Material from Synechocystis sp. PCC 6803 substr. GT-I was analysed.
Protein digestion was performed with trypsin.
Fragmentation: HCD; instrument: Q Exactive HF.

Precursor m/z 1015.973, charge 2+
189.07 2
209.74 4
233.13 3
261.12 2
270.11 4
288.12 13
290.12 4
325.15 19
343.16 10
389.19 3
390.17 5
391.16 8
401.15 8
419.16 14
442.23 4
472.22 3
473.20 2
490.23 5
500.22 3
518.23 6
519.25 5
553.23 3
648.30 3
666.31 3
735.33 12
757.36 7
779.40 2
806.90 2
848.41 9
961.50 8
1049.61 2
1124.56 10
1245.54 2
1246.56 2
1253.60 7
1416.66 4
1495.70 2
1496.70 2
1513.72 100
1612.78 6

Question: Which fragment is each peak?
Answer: 189.07 = GM internal, 233.13 = PY-28 internal, 261.12 = PY internal, 270.11 = b3-18, 288.12 = b3, 290.12 = TGM internal, 389.19 = TGMV internal, 390.17 = PYE internal, 391.16 = a4, 401.15 = b4-18, 419.16 = b4, 490.23 = a5, 500.22 = b5-18, 518.23 = b5, 519.25 = y4, 553.23 = PYEY internal, 648.30 = y5, 666.31 = PYEYL internal, 735.33 = y6, 757.36 = y12^2+, 779.40 = PYEYLL internal, 806.90 = y13^2+, 848.41 = y7, 961.50 = y8, 1124.56 = y9, 1253.60 = y10, 1416.66 = y11, 1495.70 = y12-18, 1496.70 = y12-17, 1513.72 = y12, 1612.78 = y13

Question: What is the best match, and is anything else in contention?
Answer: ETGMVPYEYLLSESQER - 99%

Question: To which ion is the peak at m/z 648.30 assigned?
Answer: The signal at m/z 648.30 is annotated y5: the last 5 residues (ESQER), charge 1+.

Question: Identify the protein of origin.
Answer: Phosphoribosylformylglycinamidine synthase subunit PurL (purL, P72644), residues 297 to 313.

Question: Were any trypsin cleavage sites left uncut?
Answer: Missed sites: 0.

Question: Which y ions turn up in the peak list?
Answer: y4, y5, y6, y7, y8, y9, y10, y11, y12 and y13.